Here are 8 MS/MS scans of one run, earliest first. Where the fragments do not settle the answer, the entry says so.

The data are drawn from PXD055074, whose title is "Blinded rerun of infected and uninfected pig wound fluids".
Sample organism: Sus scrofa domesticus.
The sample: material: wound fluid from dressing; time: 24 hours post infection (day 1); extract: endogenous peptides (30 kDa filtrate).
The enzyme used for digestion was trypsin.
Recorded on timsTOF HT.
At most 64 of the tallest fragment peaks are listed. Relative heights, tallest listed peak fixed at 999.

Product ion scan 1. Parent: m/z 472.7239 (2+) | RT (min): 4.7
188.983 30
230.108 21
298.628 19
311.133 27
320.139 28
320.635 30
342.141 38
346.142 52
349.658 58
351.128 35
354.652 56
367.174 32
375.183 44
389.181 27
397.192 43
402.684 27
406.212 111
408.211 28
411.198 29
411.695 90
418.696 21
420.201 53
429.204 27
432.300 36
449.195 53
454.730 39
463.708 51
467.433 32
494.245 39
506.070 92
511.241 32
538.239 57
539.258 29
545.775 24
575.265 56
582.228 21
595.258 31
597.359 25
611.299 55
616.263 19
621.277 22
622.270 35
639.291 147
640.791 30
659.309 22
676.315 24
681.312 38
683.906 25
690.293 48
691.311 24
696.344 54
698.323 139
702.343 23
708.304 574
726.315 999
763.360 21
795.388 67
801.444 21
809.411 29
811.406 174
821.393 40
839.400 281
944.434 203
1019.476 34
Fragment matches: b(4) = 538.24, b(5) +T = 639.29, b(6) +S = 726.32, b(7) +L = 839.40, b(7)^2 = 420.20, b(5)-H2O = 621.28, b(5)-NH3 = 622.27, b(6)-H2O = 708.30, b(6)-H2O^2 = 354.65, b(7)-H2O = 821.39, b(7)-H2O^2 = 411.20, b(7)-NH3^2 = 411.70, a(6) = 698.32, a(7) = 811.41
Ranking:
- HRDETSLS, favoured, 80%

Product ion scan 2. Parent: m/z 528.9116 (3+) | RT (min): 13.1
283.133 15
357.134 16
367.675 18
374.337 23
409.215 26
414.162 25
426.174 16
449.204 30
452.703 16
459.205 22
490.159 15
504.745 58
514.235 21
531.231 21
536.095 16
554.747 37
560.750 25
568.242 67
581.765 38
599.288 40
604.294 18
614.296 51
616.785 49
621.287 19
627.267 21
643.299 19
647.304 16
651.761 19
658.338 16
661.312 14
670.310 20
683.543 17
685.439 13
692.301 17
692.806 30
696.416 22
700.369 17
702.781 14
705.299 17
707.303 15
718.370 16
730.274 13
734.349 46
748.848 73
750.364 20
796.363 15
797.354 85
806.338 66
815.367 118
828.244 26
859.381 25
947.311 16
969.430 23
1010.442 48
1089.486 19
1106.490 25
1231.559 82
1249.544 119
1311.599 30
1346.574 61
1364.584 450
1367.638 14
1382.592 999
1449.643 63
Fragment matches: none made
Ranking: no confident match

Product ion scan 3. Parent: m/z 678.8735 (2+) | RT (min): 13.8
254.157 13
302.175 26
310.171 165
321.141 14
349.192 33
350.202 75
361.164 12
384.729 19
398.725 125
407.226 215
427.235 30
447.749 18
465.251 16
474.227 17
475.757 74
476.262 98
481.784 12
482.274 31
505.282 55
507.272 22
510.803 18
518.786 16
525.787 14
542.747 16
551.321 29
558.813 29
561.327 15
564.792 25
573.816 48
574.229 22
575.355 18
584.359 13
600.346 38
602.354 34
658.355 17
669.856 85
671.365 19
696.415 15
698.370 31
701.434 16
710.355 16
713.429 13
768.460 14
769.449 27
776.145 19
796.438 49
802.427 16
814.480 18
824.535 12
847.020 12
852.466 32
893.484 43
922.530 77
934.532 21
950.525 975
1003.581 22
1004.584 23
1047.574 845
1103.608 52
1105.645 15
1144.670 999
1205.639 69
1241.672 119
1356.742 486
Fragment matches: none made
Ranking: no confident match

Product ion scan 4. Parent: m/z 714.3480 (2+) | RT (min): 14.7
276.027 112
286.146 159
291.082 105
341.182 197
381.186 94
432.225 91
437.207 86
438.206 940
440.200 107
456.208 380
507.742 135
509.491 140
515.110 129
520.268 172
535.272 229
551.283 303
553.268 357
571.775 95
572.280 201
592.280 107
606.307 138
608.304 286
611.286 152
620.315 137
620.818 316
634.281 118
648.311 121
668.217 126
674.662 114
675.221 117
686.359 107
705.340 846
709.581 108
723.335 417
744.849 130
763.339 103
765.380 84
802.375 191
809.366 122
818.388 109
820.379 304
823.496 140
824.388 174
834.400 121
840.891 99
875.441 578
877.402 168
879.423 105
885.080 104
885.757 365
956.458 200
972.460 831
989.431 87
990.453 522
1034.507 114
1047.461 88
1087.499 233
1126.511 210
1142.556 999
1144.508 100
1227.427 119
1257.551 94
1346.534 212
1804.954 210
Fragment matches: none made
Ranking: unidentified

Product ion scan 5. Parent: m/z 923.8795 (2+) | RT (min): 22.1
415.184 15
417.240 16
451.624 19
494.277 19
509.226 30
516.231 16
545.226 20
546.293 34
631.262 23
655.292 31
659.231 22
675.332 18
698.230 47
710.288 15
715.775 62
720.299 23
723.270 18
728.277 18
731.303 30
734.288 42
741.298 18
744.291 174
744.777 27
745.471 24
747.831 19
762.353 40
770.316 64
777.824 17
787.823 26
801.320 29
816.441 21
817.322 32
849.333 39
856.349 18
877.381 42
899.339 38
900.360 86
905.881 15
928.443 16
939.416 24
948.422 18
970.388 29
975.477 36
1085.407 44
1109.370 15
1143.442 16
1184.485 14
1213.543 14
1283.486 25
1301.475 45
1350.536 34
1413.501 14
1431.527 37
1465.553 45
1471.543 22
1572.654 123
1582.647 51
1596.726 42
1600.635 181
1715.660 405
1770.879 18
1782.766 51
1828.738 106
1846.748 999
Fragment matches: y(4) = 417.24, y(6) +EE = 675.33, y(7) +S = 762.35, y(8) +D = 877.38, y(9) +A = 948.42, b(6) = 770.32, b(7) +E = 899.34, b(8) +A = 970.39, b(9) +D = 1085.41, b(11) +SE = 1301.48, b(12)^2 +E = 715.78, b(13)^2 +G = 744.29, b(14) +L = 1600.64, b(15) +D = 1715.66, b(11)-H2O = 1283.49, b(12)-NH3 = 1413.50, b(14)-H2O = 1582.65, b(15)-H2O^2 = 849.33, a(14) = 1572.65, int(EGLD) = 415.18
Ranking:
- SYKM(+15.99)EDEADSEEGLDL, secure, 99%
Specificity: one end was not made by the enzyme; Order taken from the database: S1-D6

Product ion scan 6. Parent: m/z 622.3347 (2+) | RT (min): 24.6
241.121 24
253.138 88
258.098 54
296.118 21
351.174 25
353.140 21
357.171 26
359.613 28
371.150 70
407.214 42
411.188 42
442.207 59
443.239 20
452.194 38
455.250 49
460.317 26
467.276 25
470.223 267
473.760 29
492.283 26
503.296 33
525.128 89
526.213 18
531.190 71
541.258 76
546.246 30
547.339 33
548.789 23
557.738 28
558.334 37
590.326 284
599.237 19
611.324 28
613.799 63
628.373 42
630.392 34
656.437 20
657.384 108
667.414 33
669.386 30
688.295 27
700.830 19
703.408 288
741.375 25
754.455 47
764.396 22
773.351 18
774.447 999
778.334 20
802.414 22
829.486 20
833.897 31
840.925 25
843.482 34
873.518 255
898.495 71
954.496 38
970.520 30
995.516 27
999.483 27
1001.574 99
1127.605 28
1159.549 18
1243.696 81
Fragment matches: none made
Ranking: unassigned

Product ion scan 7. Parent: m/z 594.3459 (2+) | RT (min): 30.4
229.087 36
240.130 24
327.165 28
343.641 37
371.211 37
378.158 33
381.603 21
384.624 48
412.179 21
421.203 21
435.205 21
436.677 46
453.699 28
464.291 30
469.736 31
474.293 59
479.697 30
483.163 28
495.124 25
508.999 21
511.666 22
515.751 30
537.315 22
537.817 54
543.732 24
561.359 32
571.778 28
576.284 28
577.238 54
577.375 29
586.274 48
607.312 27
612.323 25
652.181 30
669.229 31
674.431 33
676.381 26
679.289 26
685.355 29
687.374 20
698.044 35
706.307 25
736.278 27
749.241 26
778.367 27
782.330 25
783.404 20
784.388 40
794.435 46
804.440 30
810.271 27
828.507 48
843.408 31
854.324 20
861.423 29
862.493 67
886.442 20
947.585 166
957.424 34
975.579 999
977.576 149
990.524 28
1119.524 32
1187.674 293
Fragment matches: y(9) = 977.58, y(10)^2 +P = 537.82, b(4) = 464.29, b(5) +I = 577.38, b(6) +P = 674.43, b(8) +PG = 828.51, b(9) +F = 975.58, a(9) = 947.59
Ranking:
- LPPRIPPGFPP, secure, 99%
Specificity: one end was not made by the enzyme; Order taken from the database: P3-R4, P7-G8

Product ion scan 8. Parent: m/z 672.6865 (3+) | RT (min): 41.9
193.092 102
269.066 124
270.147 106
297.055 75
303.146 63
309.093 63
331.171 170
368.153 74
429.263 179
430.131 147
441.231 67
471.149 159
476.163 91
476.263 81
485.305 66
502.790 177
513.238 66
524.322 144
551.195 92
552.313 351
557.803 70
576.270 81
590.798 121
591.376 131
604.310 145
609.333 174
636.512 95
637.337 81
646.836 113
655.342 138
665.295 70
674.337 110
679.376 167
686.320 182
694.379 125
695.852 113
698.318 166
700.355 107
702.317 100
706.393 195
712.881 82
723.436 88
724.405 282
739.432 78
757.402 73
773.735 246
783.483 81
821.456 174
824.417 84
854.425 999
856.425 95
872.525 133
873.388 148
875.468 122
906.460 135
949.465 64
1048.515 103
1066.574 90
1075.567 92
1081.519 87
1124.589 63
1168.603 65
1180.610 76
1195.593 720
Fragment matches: y(3) +PGP = 270.15, y(7) = 724.41, y(8) +P = 821.46, b(6) = 700.36, b(8) +PG = 854.43, b(10) +PP = 1048.52, b(11) +F = 1195.59
Ranking:
- FPPPNFPGPPFPPPIFPGP, probable, 90%
Specificity: one end was not made by the enzyme; Order taken from the database: F1-F6, P7-G8, P13-F16, P17-P19